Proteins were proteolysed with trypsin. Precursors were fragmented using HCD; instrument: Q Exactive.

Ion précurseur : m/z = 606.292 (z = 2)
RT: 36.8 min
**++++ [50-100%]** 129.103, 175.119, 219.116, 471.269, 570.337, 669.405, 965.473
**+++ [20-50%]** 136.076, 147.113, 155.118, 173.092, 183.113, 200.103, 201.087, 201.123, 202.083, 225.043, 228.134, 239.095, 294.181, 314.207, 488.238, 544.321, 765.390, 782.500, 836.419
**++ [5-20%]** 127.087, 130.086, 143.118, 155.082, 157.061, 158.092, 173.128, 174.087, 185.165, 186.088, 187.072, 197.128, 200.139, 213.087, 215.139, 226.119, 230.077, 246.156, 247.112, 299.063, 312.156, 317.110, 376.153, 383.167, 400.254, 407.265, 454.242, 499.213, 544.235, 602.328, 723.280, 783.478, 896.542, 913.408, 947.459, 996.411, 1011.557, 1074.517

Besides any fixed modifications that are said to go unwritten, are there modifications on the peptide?
Yes. To report: oxidation on M1.

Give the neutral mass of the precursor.
First m/z − 1.00728, then × 2: 1210.569 Da.

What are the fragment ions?
a2	219.116
y1	175.119
y8	965.473
imm. Y	136.076
y7	836.419
b2-CH4SO	183.113
y6	765.390
b2	247.112
y1-NH3	158.092
y5	602.328
b3	376.153
y8-H2O	947.459
b3-CH4SO	312.156

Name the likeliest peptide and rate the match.
M(ox)VEAYEQGLR (0.98)

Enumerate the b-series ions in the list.
b2 and b3.

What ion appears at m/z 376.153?
The ion b3 gives the peak at m/z 376.153; it corresponds to the first 3 residues (MVE), charge 1+.

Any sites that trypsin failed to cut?
There are none.

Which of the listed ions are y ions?
y1, y5, y6, y7 and y8.